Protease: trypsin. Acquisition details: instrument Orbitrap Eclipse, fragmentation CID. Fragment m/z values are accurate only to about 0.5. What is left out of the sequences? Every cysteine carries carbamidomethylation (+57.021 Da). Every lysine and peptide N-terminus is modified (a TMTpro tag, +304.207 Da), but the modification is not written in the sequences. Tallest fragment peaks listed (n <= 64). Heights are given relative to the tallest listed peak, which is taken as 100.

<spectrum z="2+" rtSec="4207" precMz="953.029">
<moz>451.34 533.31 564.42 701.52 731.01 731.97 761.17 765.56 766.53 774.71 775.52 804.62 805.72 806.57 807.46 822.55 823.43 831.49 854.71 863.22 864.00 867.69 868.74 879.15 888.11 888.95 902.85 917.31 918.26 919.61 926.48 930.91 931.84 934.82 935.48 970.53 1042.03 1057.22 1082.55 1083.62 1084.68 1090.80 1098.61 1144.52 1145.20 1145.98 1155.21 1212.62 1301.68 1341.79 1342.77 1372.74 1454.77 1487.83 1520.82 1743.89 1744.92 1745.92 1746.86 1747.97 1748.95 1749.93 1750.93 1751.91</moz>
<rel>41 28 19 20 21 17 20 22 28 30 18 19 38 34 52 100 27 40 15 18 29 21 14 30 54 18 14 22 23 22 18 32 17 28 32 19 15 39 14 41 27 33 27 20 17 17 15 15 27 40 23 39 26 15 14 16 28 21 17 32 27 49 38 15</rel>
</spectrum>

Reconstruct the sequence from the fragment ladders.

The neutral mass of the precursor (m/z 953.029, 2+) is 1904.043 Da.

y series, reading in from the C-terminus, initial value water plus a proton (19.018):
y1 451.34: +432.32 = K(+304.21)
y2 564.42: +113.08 = L/I
y4 807.46: +243.04 = a gap consistent with D + Q, or E + N, or G + W, or R + S
y5 970.53: +163.07 = Y
y6 1083.62: +113.09 = L/I
y(n) 1372.74: +289.12 = a gap consistent with C(+57.02) + E
y(n) 1487.83: +115.09 = D
From the last y ion to the intact peptide (MH+): 417.22 = L/I with the terminal +304.21

From a start of one proton (1.007), the b ions read from the N-terminal end:
b2 533.31: +532.30 = a gap consistent with D + L/I, or E + V, or M + P, or N + N, after taking off the terminal +304.21
b(n) 822.55: +289.24 = a gap consistent with C(+57.02) + E
b(n) 935.48: +112.93 = L/I
b(n) 1098.61: +163.13 = Y
b(n) 1212.62: +114.01 = N
b(n) 1341.79: +129.17 = E
b(n) 1454.77: +112.98 = L/I
Gap between the last b ion and the whole peptide (MH+, less water): 432.27 = K(+304.21)

Putting the steps together: LD<289.24>LYNELK. This is not a full sequence. Read L as L or I.

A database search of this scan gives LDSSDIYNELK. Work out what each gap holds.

Gap 289.24 -> SSD (289.091)
Calculated mass 1904.039 Da; observed 1904.043 Da.

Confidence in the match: very high, 99%
What each peak is: 451.34 = y1 | 533.31 = b2 | 564.42 = y2 | 807.46 = y4 | 822.55 = b5 | 823.43 = b5 13C | 935.48 = b6 | 970.53 = y5 | 1083.62 = y6 | 1084.68 = y6 13C | 1098.61 = b7 | 1212.62 = b8 | 1341.79 = b9 | 1342.77 = b9 13C | 1372.74 = y9 | 1454.77 = b10 | 1487.83 = y10